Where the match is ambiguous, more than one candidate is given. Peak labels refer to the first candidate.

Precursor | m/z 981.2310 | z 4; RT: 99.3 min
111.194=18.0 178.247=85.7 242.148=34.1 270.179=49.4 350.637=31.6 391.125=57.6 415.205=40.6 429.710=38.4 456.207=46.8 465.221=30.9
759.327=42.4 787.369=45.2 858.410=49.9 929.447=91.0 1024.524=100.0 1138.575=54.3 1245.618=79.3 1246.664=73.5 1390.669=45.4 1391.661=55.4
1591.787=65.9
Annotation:
415.205 y(3)
1024.524 y(9)
1138.575 y(10)
1245.618 y(22) 2+
787.369 b(7)
858.410 b(8)
429.710 b(8) 2+
929.447 b(9)
465.221 b(9) 2+
Shortlist: {"AM[Oxidation]KDPEVAAIM[Oxidation]QDPVMQSILQQAQQNPAALQEHMK": 0.40, "AM[Oxidation]KDPEVAAIMQDPVM[Oxidation]QSILQQAQQNPAALQEHMK": 0.15, "another sequence or form": 0.45}
Too few site-determining ions to place the modification firmly.
Observed mass: 3920.895 Da

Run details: Sample details: organism: Saccharomyces cerevisiae. Proteins were cut into peptides with trypsin. Dissociation method: HCD.